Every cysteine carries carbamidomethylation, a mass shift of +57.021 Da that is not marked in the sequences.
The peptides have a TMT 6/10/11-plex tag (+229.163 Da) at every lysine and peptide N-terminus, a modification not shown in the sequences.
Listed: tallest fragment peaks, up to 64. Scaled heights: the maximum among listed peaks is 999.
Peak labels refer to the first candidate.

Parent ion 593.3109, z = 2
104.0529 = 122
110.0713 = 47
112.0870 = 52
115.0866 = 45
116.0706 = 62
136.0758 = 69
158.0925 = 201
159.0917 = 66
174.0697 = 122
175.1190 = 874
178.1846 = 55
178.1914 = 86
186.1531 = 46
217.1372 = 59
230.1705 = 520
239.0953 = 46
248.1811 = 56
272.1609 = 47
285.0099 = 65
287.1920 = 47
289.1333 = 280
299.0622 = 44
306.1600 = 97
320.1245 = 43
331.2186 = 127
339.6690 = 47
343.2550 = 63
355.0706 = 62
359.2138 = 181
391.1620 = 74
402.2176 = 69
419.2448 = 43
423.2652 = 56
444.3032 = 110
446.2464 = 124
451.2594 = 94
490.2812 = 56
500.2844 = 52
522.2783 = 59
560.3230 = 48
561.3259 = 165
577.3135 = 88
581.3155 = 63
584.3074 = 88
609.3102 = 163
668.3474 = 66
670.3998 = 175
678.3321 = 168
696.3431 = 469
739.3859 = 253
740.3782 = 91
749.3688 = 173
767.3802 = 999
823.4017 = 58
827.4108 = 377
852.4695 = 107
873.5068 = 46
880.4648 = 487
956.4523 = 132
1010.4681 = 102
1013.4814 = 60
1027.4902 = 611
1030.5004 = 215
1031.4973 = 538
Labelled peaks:
175.1190,y1+
306.1600,y2+
419.2448,y3+
490.2812,y4+
577.3135,y5+
740.3782,y6+
827.4108,y7+
359.2138,b1+
446.2464,b2+
609.3102,b3+
696.3431,b4+
767.3802,b5+
880.4648,b6+
158.0925,y1-NH3+
289.1333,y2-NH3+
402.2176,y3-NH3+
678.3321,b4-H2O+
749.3688,b5-H2O+
331.2186,a1+
581.3155,a3+
668.3474,a4+
739.3859,a5+
852.4695,a6+
584.3074,parent-H2O++
272.1609,int. SAL
104.0529,imm M
112.0870,imm R-NH3
136.0758,imm Y
230.1705,tag ion
Putative peptide: ESYSALMR
ID confidence: near certain
Molecular formula: C48[13C]4H85N12[15N]O16S; Theoretical neutral mass: 1184.6062 Da; Intensity explained: 64%; Bonds covered: 7 of 7; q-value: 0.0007; Protein: Plectin (PLEC, Q15149); Protein's organism: Homo sapiens

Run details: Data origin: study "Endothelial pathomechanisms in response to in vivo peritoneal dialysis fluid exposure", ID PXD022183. The sample derives from Homo sapiens. The proteins had been digested by trypsin. Instrument used: Q Exactive. Fragmentation used: HCD.